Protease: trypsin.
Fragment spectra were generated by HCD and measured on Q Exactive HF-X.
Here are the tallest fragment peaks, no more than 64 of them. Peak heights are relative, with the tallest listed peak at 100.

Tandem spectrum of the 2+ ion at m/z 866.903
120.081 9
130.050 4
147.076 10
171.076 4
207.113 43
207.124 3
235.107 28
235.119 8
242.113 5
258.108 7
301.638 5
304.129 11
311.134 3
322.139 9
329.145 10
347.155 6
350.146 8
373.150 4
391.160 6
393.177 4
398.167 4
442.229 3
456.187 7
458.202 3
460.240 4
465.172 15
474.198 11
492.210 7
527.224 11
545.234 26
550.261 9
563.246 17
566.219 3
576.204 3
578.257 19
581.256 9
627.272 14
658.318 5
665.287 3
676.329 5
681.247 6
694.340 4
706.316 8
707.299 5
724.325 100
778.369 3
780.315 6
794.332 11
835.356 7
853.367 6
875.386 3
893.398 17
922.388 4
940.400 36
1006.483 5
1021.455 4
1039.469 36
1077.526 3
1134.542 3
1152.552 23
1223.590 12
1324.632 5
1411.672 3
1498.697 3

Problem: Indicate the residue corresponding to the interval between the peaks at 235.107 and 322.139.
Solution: gap=87.032; residue=serine (S); residue mass=87.032

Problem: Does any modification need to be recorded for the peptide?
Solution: None.

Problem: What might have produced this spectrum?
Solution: SFSSTAIVSEPHDDLQ (prob. 99%)

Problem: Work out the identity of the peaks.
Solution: 120.081: imm. F, 130.050: y1-17, 147.076: y1, 207.113: a2, 207.124: internal PH-28, 235.107: b2, 235.119: internal PH, 304.129: b3-18, 322.139: b3, 347.155: internal SSTA, 350.146: internal PHD, 391.160: b4-18, 465.172: internal PHDD, 492.210: b5-18, 563.246: b6-18, 578.257: internal PHDDL, 581.256: b6, 627.272: y5, 676.329: b7-18, 694.340: b7, 706.316: y6-18, 707.299: y6-17, 724.325: y6, 835.356: y7-18, 853.367: y7, 922.388: y8-18, 940.400: y8, 1021.455: y9-18, 1039.469: y9, 1134.542: y10-18, 1152.552: y10, 1223.590: y11, 1324.632: y12, 1411.672: y13, 1498.697: y14

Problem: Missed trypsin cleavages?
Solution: Zero.

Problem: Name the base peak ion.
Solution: You are looking at y6 at m/z 724.325, which corresponds to the last 6 residues (PHDDLQ), charge 1+.

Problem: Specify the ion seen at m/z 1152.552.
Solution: At m/z 1152.552 the ion is y10, which denotes the last 10 residues (IVSEPHDDLQ), charge 1+.